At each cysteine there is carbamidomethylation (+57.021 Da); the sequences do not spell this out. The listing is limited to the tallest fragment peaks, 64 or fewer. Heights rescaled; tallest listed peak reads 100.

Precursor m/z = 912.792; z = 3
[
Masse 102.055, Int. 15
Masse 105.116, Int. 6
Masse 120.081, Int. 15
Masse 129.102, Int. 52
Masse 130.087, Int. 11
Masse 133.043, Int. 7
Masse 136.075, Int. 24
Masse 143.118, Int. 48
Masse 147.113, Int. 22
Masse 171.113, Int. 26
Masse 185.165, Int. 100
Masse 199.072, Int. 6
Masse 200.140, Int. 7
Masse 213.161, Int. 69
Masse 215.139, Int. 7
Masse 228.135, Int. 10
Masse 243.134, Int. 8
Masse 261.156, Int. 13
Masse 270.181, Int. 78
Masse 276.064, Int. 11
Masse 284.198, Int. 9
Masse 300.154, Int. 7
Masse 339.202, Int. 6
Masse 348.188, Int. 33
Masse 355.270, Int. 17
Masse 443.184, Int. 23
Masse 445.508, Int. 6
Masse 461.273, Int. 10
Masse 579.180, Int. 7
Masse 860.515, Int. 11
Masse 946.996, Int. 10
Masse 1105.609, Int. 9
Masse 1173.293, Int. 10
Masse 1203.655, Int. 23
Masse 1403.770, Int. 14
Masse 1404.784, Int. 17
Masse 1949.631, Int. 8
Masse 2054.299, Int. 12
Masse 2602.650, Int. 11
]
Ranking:
1) VLGIESSCDETAASIVEDGKTILSNK (prob. 0.90)
Molecular formula: C114H194N30O45S
Calculated monoisotopic mass: 2735.3535 Da
Bond coverage: 9 of 25
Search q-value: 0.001
From protein: tRNA N6-adenosine threonylcarbamoyltransferase (tsaD, A0A0B7GW34)
Protein positions: 3-28
Precursor neutral mass: 2735.354 Da
Residues the ladder does not order: V1-L2, I4-A13, S14-I15, V16-D18, G19-I22
Fragment ions:
| m/z | ion |
|---|---|
| 185.165 | a2 |
| 270.181 | b3 |
| 213.161 | b2 |
| 129.102 | y1-H2O |
| 143.118 | int. LG-CO |
| 348.188 | y3 |
| 171.113 | int. LG |
| 1203.655 | y11 |
| 147.113 | y1 |
| 1404.784 | y13+i |
| 102.055 | immonium E |
| 1403.770 | y13 |
| 261.156 | y2 |
| 276.064 | int. CD |
| 130.087 | y1-NH3 |
| 860.515 | y8 |
| 461.273 | y4 |
| 284.198 | int. LGI |
| 243.134 | int. IE |
| 300.154 | int. GIE |
| 133.043 | immonium C(cam) |
| 215.139 | int. TI |

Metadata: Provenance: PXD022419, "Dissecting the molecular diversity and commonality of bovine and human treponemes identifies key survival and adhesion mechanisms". Sample details: material: cell pellet. The protease here was trypsin. MS used: Q Exactive.